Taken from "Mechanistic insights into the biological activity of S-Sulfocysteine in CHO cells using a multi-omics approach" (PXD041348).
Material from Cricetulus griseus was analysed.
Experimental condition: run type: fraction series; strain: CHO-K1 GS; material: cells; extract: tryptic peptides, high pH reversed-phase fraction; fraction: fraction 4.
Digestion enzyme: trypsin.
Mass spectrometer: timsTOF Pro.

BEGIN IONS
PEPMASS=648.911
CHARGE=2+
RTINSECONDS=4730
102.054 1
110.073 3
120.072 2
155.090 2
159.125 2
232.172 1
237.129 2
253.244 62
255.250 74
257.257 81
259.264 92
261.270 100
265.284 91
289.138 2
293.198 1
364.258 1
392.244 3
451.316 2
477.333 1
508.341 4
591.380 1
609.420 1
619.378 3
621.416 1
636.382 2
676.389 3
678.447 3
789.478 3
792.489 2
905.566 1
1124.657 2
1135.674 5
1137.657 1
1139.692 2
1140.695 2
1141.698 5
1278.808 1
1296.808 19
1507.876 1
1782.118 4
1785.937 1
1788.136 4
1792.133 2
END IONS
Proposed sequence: [TMTpro]-SINGLGK[TMTpro]
Certainty: 0.90
Also possible: nothing close
PTMs: a TMTpro tag on the N-terminus and a TMTpro tag on K7
Elemental formula: C45[13C]14H103N11[15N]4O16
Monoisotopic mass: 1295.8058 Da
Backbone bonds with an ion: 6 of 6
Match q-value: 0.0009
Measured neutral mass: 1295.807 Da
Order taken from the database: none
Fragment annotation: 451.316 [y1], 508.341 [y2], 621.416 [y3], 678.447 [y4], 792.489 [y5], 905.566 [y6], 392.244 [b1], 619.378 [b3], 676.389 [b4], 789.478 [b5], 364.258 [a1], 477.333 [a2], 591.380 [a3], 1296.808 [precursor]